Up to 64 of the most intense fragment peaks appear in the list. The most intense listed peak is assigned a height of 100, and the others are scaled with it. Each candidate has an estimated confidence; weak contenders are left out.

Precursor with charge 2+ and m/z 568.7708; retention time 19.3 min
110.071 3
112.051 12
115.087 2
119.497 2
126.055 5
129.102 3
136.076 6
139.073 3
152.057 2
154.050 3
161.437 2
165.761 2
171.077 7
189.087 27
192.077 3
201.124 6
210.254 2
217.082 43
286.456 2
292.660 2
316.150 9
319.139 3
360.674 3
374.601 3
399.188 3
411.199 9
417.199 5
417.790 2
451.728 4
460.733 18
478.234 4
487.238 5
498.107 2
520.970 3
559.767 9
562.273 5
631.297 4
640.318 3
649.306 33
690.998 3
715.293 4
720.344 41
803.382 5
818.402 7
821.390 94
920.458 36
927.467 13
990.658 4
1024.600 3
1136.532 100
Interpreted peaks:
| m/z | ion |
|---|---|
| 110.071 | Imm-H |
| 136.076 | Imm-Y |
| 189.087 | a2 |
| 201.124 | internal VT |
| 217.082 | b2 |
| 316.150 | b3 |
| 319.139 | y2 |
| 360.674 | y6++ |
| 399.188 | b4-H2O |
| 411.199 | y7++ |
| 417.199 | b4 |
| 451.728 | y8-H2O++ |
| 460.733 | y8++ |
| 478.234 | b9++ |
| 559.767 | precursor-H2O++ |
| 562.273 | y4 |
| 631.297 | y5-H2O |
| 649.306 | y5 |
| 720.344 | y6 |
| 803.382 | y7-H2O |
| 818.402 | b8 |
| 821.390 | y7 |
| 920.458 | y8 |
| 1136.532 | precursor |
Matches:
1. SEVTASSRHY (99%)
Modified residues: none
Formula: C47H73N15O18
Theoretical neutral mass: 1135.5258 Da
Error: +1.1 ppm
Explained intensity: 83%
Bonds covered: 7 of 9
Protein: Armadillo repeat-containing protein 8 (ARMC8, Q8IUR7)
Residues: 15-24
Order taken from the database: S1-E2, S7-R8

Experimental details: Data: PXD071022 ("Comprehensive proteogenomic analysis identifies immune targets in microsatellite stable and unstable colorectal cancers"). Taxon: Homo sapiens. Recorded for this sample: material: primary tumor tissue (sigmoid colon); clinical group: colon adenocarcinoma; extract: HLA class I peptides (W6/32 immunoprecipitation). No protease was used to prepare these peptides. Instrument: Orbitrap Ascend.